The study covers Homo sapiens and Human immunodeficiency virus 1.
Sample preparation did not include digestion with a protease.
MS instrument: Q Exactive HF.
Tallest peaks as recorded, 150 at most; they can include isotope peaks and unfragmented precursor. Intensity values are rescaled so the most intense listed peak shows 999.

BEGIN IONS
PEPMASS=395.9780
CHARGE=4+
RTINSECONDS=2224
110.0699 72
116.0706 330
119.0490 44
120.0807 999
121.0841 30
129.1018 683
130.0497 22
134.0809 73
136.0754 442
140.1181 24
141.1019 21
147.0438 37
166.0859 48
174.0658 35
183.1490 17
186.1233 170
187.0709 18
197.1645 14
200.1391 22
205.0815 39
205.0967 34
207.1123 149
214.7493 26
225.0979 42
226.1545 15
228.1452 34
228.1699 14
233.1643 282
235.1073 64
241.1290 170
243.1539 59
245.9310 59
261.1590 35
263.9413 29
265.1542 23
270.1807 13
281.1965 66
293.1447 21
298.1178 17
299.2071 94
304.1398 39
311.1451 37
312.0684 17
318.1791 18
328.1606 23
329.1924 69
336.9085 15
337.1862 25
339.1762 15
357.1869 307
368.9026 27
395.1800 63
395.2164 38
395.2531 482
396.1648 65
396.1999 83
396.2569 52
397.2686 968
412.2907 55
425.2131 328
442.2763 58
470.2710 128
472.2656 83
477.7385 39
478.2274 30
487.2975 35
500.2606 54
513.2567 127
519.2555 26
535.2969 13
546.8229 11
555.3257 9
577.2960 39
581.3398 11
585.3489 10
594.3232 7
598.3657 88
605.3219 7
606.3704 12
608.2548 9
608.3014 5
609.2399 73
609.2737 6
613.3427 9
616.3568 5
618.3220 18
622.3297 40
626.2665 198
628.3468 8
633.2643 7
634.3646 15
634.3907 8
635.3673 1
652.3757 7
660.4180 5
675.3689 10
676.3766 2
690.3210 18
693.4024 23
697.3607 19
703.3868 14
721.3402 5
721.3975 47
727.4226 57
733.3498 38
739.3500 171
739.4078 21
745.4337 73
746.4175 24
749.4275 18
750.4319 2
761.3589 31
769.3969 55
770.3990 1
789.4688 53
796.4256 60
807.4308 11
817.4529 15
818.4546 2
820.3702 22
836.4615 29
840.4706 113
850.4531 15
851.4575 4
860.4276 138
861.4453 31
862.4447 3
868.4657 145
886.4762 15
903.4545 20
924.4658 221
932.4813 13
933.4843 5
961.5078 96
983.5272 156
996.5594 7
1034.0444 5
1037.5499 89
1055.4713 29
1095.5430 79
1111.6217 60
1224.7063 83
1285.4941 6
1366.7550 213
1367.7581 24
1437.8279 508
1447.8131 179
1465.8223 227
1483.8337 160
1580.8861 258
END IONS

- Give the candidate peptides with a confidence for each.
  RAEIKFSSYRKVP
Confidence: 99%

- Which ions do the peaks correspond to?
  120.0807: immonium F; 1437.8279: a12; 136.0754: immonium Y; 116.0706: y1; 357.1869: b3; 1580.8861: p; 1465.8223: b12; 1366.7550: b11; 1447.8131: b12-H2O; 983.5272: y8; 470.2710: b4; 598.3657: b5; 1224.7063: y10; 745.4337: b6; 329.1924: a3; 1111.6217: y9; 442.2763: a4; 727.4226: b6-H2O; 228.1452: b2; 121.0841: immonium F isotope; 836.4615: y7; 1367.7581: b11 isotope; 749.4275: y6; 339.1762: b3-H2O; 535.2969: int. SYRK; 581.3398: b5-NH3; 675.3689: b11-NH3(2+); 750.4319: y6 isotope

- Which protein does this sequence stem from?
  Prostaglandin E synthase 2 (PTGES2, Q9H7Z7, Homo sapiens), residues 137 to 149.

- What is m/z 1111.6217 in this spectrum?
  The peak at m/z 1111.6217 belongs to y9, i.e. the last 9 residues (KFSSYRKVP), charge 1+.